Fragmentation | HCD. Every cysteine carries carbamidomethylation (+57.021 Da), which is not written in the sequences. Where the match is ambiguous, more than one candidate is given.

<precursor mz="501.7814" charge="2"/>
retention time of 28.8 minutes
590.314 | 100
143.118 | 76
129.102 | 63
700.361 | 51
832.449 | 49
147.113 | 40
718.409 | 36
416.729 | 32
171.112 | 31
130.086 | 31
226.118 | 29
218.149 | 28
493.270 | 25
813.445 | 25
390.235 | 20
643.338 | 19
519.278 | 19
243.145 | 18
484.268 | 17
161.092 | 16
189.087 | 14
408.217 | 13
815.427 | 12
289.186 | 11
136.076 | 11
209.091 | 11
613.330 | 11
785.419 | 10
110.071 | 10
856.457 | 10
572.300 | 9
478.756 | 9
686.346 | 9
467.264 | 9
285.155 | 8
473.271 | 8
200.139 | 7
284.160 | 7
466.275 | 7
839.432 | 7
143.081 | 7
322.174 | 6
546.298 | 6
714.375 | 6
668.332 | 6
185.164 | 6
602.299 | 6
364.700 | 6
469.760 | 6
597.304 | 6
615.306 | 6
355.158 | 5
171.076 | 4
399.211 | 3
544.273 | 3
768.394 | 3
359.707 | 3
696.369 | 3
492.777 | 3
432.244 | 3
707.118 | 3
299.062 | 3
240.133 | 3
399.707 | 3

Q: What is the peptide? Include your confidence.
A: GLNKAETAAK
P(correct): 99%

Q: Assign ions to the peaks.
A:
y_1-H2O 129.102
y_1-NH3 130.086
int(AA) 143.081
a_2 143.118
y_1 147.113
b_2 171.112
y_2-H2O 200.139
y_2 218.149
int(NK) 243.145
b_3 285.155
y_3 289.186
y_7²⁺ 359.707
y_4 390.235
y_8-NH3²⁺ 408.217
y_8²⁺ 416.729
b_5-H2O 466.275
b_5-NH3 467.264
y_9²⁺ 473.271
p-H2O²⁺ 492.777
p-NH3²⁺ 493.270
y_5 519.278
y_6-H2O 572.300
y_6 590.314
b_6 613.330
b_7-H2O 696.369
b_7 714.375
y_7 718.409
b_8-NH3 768.394
b_8 785.419
y_8-NH3 815.427
y_8 832.449
b_9 856.457

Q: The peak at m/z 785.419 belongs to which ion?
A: Identity of m/z 785.419: b_8 - the first 8 residues (GLNKAETA), charge 1+.

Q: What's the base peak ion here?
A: m/z 590.314 is y_6: the last 6 residues (AETAAK), charge 1+.

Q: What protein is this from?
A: Phosphoglycerate mutase 2 (PGAM2, P15259), residues 97 to 106; it is shared, with other genes numbering 2.

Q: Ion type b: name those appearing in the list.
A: b2, b3, b6, b7, b8 and b9.